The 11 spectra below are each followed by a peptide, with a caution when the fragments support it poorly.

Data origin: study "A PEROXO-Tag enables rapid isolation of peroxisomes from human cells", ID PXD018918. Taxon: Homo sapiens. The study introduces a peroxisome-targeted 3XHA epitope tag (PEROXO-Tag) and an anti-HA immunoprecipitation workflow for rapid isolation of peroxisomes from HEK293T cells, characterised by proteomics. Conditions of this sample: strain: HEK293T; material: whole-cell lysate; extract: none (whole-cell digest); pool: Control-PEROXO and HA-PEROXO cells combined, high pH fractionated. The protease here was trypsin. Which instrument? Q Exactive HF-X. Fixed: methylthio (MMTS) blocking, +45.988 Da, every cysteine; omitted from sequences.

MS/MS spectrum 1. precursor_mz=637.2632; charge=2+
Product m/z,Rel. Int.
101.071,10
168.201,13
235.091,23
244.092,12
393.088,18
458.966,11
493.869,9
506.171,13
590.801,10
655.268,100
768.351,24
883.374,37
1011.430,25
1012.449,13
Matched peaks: 101.07 (immonium Q), 235.09 (a2), 244.09 (QD internal), 393.09 (CQD internal), 506.17 (b4), 655.27 (y5), 768.35 (y6), 883.37 (y7), 1011.43 (y8)
Peptide matches:
1. LCQDLPCFSR (prob. 90%)
Modifications: only the fixed ones; Taxon: Homo sapiens; Measured neutral mass: 1272.512 Da

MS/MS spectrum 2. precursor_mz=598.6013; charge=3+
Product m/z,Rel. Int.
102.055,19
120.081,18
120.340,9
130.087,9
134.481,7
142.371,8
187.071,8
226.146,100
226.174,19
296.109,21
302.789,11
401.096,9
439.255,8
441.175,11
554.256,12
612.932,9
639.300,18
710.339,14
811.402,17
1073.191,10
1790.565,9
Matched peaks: 102.06 (immonium E), 130.09 (y1-NH3), 296.11 (y2), 441.18 (b4), 554.26 (b5), 639.30 (y5), 710.34 (y6)
Peptide matches:
1. SSEHINEGETAMLVCK (prob. 90%)
Modifications: only the fixed ones; Taxon: Homo sapiens; Measured neutral mass: 1792.782 Da

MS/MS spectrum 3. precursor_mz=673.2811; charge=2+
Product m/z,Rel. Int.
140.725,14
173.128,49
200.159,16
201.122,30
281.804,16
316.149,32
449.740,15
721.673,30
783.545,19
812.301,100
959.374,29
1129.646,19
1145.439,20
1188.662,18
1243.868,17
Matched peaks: 173.13 (a2), 201.12 (b2), 316.15 (b3), 812.30 (y6), 959.37 (y7), 1145.44 (y9)
Peptide matches:
1. SLDAFPEDFCR (prob. 90%)
Modifications: only the fixed ones; Taxon: Homo sapiens; Measured neutral mass: 1344.548 Da

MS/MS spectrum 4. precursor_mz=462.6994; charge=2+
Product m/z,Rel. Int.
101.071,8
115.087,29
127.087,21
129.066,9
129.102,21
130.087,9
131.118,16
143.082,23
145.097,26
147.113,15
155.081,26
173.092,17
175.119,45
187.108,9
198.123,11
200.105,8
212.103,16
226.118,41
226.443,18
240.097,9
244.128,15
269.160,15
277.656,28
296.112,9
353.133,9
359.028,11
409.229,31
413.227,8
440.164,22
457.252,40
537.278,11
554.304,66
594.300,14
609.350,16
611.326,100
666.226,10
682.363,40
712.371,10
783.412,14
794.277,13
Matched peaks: 101.07 (immonium Q), 129.10 (y1-H2O), 130.09 (y1-NH3), 147.11 (y1), 296.11 (y2), 353.13 (y3), 440.16 (y4), 666.23 (y6-NH3), 794.28 (y7-NH3)
Peptide matches:
1. IQQDSGCK (prob. 90%)
Modifications: only the fixed ones; Taxon: Homo sapiens; Measured neutral mass: 923.384 Da

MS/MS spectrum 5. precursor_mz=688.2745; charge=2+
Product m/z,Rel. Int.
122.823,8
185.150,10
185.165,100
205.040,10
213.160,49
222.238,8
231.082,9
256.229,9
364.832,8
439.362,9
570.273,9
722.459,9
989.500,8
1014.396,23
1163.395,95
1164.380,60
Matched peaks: 185.17 (a2), 213.16 (b2), 1014.40 (y8), 1163.40 (y9)
Peptide matches:
1. VICCTEDMLEK (prob. 60%)
Measured neutral mass: 1374.534 Da

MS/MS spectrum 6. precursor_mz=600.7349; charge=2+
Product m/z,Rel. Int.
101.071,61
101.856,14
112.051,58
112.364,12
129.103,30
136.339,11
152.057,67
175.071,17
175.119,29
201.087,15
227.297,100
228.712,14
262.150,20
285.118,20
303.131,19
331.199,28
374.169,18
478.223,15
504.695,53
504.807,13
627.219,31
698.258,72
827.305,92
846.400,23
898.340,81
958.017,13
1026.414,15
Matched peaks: 101.07 (immonium Q), 175.07 (b2), 175.12 (y1), 201.09 (AE internal), 262.15 (y2), 285.12 (b3-H2O), 303.13 (b3), 374.17 (b4), 478.22 (y4), 504.70 (y9-H2O^2), 627.22 (y5), 698.26 (y6), 827.31 (y7), 898.34 (y8), 1026.41 (y9)
Peptide matches:
1. SSQAEACSESR (prob. 99%)
Modifications: only the fixed ones; Taxon: Homo sapiens; Measured neutral mass: 1199.455 Da

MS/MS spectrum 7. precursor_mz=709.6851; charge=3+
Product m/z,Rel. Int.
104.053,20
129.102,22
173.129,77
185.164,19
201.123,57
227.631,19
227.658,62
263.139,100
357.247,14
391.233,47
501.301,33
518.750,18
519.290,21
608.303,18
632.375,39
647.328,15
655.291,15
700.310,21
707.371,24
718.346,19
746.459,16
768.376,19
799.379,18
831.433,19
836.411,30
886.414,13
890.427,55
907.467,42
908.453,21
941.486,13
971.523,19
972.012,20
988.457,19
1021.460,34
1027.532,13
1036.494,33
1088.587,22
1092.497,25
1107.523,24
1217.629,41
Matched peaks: 129.10 (y1-H2O), 185.16 (a2), 700.31 (y6), 799.38 (y7), 886.41 (y8), 941.49 (b9)
Peptide matches:
1. VLTAEELNAAQTSVAYGCIK (prob. 60%)
Measured neutral mass: 2126.033 Da

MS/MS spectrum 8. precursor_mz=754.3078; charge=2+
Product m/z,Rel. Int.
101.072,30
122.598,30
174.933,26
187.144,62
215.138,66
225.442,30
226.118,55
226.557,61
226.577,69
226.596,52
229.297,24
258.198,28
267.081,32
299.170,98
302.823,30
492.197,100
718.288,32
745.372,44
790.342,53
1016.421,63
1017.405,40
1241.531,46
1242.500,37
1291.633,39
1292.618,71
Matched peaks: 101.07 (immonium Q), 267.08 (y2), 299.17 (b3), 492.20 (y4), 718.29 (y6), 1016.42 (b10), 1241.53 (b12)
Peptide matches:
1. GLQVGGCEPEPQVC (prob. 90%)
Modifications: only the fixed ones; Taxon: Homo sapiens; Measured neutral mass: 1506.601 Da

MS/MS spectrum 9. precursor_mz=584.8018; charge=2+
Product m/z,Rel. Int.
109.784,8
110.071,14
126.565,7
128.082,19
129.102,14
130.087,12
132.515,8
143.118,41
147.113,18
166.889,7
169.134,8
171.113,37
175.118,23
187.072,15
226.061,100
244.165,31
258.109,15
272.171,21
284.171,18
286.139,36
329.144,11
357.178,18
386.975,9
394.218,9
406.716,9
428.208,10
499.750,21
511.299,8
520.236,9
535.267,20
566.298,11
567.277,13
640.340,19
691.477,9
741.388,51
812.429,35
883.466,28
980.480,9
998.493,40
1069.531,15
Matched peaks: 110.07 (immonium H), 129.10 (y1-H2O), 130.09 (y1-NH3), 143.12 (a2), 147.11 (y1), 171.11 (b2), 187.07 (AD internal), 258.11 (ADA internal), 284.17 (y2), 286.14 (b3), 329.14 (ADAA internal), 357.18 (b4), 394.22 (y3-H2O), 406.72 (y7^2), 428.21 (b5), 499.75 (y9^2), 511.30 (y4), 535.27 (y10^2), 640.34 (y5), 741.39 (y6), 812.43 (y7), 883.47 (y8), 980.48 (y9-H2O), 998.49 (y9), 1069.53 (y10)
Peptide matches:
1. VADAATEVQHK (prob. 99%)
Modifications: none; Taxon: Homo sapiens; Measured neutral mass: 1167.589 Da

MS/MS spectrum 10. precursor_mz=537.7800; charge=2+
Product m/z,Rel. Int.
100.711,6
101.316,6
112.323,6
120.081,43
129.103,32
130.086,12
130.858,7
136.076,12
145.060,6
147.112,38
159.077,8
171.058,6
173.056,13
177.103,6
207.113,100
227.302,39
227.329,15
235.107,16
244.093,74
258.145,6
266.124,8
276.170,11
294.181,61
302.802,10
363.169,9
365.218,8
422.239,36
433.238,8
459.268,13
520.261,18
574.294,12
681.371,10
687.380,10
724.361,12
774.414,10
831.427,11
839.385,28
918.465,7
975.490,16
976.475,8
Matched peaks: 129.10 (a2), 459.27 (y4), 574.29 (y5), 687.38 (y6), 774.41 (y7), 831.43 (y8), 918.47 (y9), 975.49 (y10)
Peptide matches:
1. VGSGSLDNLGR (prob. 90%)
Modifications: none; Taxon: Homo sapiens; Measured neutral mass: 1073.545 Da

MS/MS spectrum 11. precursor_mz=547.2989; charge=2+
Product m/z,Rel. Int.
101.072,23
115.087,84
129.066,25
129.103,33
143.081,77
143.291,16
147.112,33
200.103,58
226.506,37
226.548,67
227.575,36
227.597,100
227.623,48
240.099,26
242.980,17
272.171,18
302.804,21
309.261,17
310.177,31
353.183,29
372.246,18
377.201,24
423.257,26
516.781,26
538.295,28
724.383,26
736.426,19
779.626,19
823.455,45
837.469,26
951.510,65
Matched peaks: 101.07 (AG-CO internal), 115.09 (a2), 129.07 (AG internal), 129.10 (y1-H2O), 143.08 (b2), 147.11 (y1), 200.10 (b3), 310.18 (y2), 423.26 (y3), 538.30 (precursor-H2O^2), 736.43 (y6), 823.46 (y7), 951.51 (y9)
Peptide matches:
1. AAGASDVVLYK (prob. 99%)
Modifications: none; Taxon: Homo sapiens; Measured neutral mass: 1092.583 Da